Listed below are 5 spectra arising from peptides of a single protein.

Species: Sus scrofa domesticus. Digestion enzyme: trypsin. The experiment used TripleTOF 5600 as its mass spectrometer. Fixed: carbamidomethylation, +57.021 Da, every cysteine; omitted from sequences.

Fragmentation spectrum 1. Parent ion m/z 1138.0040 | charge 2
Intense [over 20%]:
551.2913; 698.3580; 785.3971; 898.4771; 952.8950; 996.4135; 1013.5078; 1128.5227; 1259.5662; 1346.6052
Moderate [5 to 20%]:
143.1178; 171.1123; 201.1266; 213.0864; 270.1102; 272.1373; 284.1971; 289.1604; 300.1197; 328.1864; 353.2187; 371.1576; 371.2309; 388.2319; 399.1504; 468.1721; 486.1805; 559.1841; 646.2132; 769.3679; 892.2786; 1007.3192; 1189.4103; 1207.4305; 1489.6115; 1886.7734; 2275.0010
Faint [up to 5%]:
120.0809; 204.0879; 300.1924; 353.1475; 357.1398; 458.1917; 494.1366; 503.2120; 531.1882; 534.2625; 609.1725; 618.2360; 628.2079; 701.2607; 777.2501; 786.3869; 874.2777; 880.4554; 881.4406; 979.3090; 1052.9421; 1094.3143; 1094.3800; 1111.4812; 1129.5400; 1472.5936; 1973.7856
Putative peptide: AVISPDGECSMDDLSFYVNR
How sure: very strong
Alternatives: none close
Marked peaks:
289.16 → y2
388.23 → y3
551.29 → y4
698.36 → y5
785.40 → y6
898.48 → y7
1013.51 → y8
1128.52 → y9
1259.57 → y10
1346.61 → y11
952.90 → y16²⁺
996.41 → y17²⁺
1052.94 → y18²⁺
171.11 → b2
284.20 → b3
371.23 → b4
769.37 → b8
272.14 → y2-NH3
534.26 → y4-NH3
880.46 → y7-H2O
881.44 → y7-NH3
1489.61 → y12-NH3
1886.77 → y16-H2O
1973.79 → y17-H2O
353.22 → b4-H2O
1472.59 → b14-H2O
143.12 → a2
2275.00 → precursor
213.09 → internal-PD
270.11 → internal-PDG
300.12 → internal-SPD
300.19 → internal-VIS
357.14 → internal-SPDG
399.15 → internal-PDGE
494.14 → internal-CSMD
559.18 → internal-PDGEC
646.21 → internal-PDGECS
120.08 → imm. F

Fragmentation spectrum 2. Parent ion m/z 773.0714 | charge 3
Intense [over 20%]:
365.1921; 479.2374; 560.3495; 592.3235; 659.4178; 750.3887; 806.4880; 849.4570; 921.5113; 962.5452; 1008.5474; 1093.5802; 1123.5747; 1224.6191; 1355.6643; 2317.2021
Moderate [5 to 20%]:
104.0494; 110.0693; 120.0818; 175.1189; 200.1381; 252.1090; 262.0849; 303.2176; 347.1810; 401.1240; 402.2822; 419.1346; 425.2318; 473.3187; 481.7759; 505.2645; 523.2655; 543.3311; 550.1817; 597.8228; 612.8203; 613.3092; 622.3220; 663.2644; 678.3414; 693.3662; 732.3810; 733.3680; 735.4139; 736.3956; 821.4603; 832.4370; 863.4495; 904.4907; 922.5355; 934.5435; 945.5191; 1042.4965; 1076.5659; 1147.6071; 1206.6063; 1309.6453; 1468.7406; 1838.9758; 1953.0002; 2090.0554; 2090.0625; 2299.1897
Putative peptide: NLHNITGVLMTDSDFVSAVKR
How sure: very strong
Alternatives: none close
Marked peaks:
175.12 → y1
303.22 → y2
402.28 → y3
473.32 → y4
560.35 → y5
659.42 → y6
806.49 → y7
921.51 → y8
1008.55 → y9
1123.57 → y10
1224.62 → y11
612.82 → y11²⁺
1355.66 → y12
678.34 → y12²⁺
1468.74 → y13
863.45 → y16²⁺
1838.98 → y17
1953.00 → y18
2090.06 → y19
365.19 → b3
479.24 → b4
592.32 → b5
693.37 → b6
347.18 → b6²⁺
750.39 → b7
849.46 → b8
425.23 → b8²⁺
962.55 → b9
481.78 → b9²⁺
1093.58 → b10
597.82 → b11²⁺
1309.65 → b12
543.33 → y5-NH3
904.49 → y8-NH3
1206.61 → y11-H2O
732.38 → b7-H2O
733.37 → b7-NH3
832.44 → b8-NH3
945.52 → b9-NH3
1076.57 → b10-NH3
200.14 → a2
821.46 → a8
934.54 → a9
2317.20 → precursor
252.11 → internal-HN
110.07 → imm. H
120.08 → imm. F

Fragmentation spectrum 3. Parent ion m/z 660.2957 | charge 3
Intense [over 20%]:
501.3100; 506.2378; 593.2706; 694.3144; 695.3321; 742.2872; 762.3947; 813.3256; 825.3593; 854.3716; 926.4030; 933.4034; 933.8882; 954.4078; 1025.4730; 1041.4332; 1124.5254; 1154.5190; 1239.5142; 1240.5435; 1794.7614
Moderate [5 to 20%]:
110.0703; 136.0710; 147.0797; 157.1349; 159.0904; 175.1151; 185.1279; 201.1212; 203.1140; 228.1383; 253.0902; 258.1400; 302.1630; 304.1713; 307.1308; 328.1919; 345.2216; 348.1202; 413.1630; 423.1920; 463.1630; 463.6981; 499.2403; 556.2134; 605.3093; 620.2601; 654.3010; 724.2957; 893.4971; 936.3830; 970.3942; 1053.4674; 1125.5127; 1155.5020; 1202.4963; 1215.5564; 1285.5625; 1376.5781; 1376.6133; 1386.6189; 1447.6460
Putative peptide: IASEMAHDAVEMTSAEMR
How sure: very strong
Alternatives: none close
Marked peaks:
506.24 → y4
593.27 → y5
694.31 → y6
825.36 → y7
954.41 → y8
1053.47 → y9
1124.53 → y10
1239.51 → y11
620.26 → y11²⁺
1376.58 → y12
1447.65 → y13
854.37 → y15²⁺
1794.76 → y16
933.40 → y17²⁺
185.13 → b2
926.40 → b9
463.70 → b9²⁺
1025.47 → b10
1154.52 → b11
1285.56 → b12
1386.62 → b13
936.38 → y8-H2O
157.13 → a2
654.30 → precursor-H2O³⁺
348.12 → internal-SEM
110.07 → imm. H

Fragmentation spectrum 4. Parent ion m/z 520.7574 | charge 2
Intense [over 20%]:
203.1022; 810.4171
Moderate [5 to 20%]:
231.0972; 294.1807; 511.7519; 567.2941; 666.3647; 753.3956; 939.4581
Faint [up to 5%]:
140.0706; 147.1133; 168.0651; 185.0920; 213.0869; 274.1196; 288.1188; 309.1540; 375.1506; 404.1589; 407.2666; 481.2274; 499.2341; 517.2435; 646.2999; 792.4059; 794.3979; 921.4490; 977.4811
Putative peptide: TEGSVCLFK
How sure: very strong
Alternatives: none close
Marked peaks:
147.11 → y1
294.18 → y2
407.27 → y3
567.29 → y4
666.36 → y5
753.40 → y6
810.42 → y7
939.46 → y8
231.10 → b2
288.12 → b3
375.15 → b4
792.41 → y7-H2O
921.45 → y8-H2O
213.09 → b2-H2O
203.10 → a2
511.75 → precursor-H2O²⁺
274.12 → internal-CL
404.16 → internal-GSVC

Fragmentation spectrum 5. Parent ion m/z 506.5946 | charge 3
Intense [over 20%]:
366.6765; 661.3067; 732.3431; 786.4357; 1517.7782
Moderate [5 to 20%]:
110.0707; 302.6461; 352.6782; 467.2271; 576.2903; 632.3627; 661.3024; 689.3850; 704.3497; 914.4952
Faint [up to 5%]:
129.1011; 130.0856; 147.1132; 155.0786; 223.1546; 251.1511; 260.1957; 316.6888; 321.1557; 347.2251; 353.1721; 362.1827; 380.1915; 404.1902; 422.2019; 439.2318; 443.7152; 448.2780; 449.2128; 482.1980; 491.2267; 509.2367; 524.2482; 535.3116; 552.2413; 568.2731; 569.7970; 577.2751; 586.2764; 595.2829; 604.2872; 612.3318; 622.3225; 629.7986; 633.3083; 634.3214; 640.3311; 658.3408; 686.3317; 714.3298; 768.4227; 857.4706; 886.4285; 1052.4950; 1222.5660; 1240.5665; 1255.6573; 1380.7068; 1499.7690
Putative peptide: HLESHGAPGPSTSLK
How sure: very strong
Alternatives: none close
Marked peaks:
147.11 → y1
260.20 → y2
347.23 → y3
448.28 → y4
535.31 → y5
632.36 → y6
316.69 → y6²⁺
689.39 → y7
786.44 → y8
857.47 → y9
914.50 → y10
569.80 → y12²⁺
634.32 → y13²⁺
1380.71 → y14
251.15 → b2
380.19 → b3
467.23 → b4
604.29 → b5
302.65 → b5²⁺
661.31 → b6
732.34 → b7
366.68 → b7²⁺
886.43 → b9
443.72 → b9²⁺
586.28 → b12²⁺
629.80 → b13²⁺
686.33 → b14²⁺
129.10 → y1-H2O
130.09 → y1-NH3
768.42 → y8-H2O
362.18 → b3-H2O
449.21 → b4-H2O
714.33 → b7-H2O
1052.50 → b11-H2O
577.28 → b12-H2O²⁺
1240.57 → b13-H2O
223.15 → a2
439.23 → a4
576.29 → a5
633.31 → a6
704.35 → a7
1517.78 → precursor
110.07 → imm. H

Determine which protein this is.
A-kinase anchoring protein 4 (AKAP4, A0A286ZWH7).

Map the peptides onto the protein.
TEGSVCLFK (99-107), AVISPDGECSMDDLSFYVNR (210-229), IASEMAHDAVEMTSAEMR (276-293), NLHNITGVLMTDSDFVSAVKR (395-415), HLESHGAPGPSTSLK (607-621).

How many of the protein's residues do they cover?
Sequence coverage is 10% (83 of 863 residues).